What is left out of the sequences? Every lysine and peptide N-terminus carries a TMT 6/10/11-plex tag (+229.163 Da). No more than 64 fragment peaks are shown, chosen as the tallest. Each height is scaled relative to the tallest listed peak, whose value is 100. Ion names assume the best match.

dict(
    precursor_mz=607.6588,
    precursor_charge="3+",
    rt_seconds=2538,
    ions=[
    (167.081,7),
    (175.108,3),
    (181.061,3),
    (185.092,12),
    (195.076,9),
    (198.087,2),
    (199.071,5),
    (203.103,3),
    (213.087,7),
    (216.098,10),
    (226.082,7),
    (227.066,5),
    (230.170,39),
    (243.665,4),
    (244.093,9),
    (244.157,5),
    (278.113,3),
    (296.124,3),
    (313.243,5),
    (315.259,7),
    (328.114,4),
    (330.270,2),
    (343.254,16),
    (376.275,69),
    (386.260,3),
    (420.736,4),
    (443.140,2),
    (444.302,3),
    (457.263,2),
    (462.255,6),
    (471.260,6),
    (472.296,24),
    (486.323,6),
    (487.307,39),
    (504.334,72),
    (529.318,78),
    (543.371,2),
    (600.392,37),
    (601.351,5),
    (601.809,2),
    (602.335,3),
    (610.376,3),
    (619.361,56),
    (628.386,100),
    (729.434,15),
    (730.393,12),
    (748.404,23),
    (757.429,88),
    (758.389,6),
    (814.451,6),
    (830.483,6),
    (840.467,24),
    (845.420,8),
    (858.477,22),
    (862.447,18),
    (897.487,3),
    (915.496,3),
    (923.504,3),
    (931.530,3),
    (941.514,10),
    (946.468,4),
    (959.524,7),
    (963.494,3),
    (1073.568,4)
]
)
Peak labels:
m/z 628.386: b4
m/z 757.429: b5
m/z 529.318: b3
m/z 504.334: y2
m/z 376.275: y1
m/z 619.361: y3
m/z 230.170: tag ion
m/z 487.307: y2-NH3
m/z 600.392: a4
m/z 472.296: b2
m/z 840.467: b6-H2O
m/z 748.404: y4
m/z 858.477: b6
m/z 862.447: y5
m/z 343.254: b1
m/z 729.434: a5
m/z 730.393: y4-H2O
m/z 185.092: internal TT-H2O
m/z 941.514: b7-H2O
m/z 216.098: internal TN
m/z 244.093: internal NE
m/z 845.420: y5-NH3
m/z 226.082: internal NE-H2O
m/z 315.259: a1
m/z 959.524: b7
m/z 830.483: a6
m/z 486.323: y2-H2O
m/z 601.351: y3-H2O
m/z 244.157: y2-NH3++
m/z 1073.568: b8
m/z 946.468: y6-NH3
m/z 444.302: a2
m/z 963.494: y6
m/z 931.530: a7
m/z 602.335: y3-NH3
m/z 203.103: internal TT
m/z 175.108: internal TT-CO
m/z 610.376: b4-H2O
m/z 198.087: internal TN-H2O
Best hit: LEGVETTNEDQK, near certain, 99%
Molecular formula: C71[13C]8H131N17[15N]2O29; Monoisotopic mass: 1819.9569 Da; Precursor mass error: -1.3 ppm; Matched intensity: 89%; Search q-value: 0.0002; Species: Drosophila melanogaster; Residues whose order the peaks leave open: none

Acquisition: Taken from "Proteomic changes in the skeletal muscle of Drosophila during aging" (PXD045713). Sample: Drosophila melanogaster. Recorded for this sample: run type: fraction series; strain: w1118; material: thorax (skeletal muscle), male; mixed conditions: age 1 week and 8 weeks; fraction: 1. The peptides come from proteins digested with trypsin. Fragmentation by HCD; spectra measured on Orbitrap Fusion.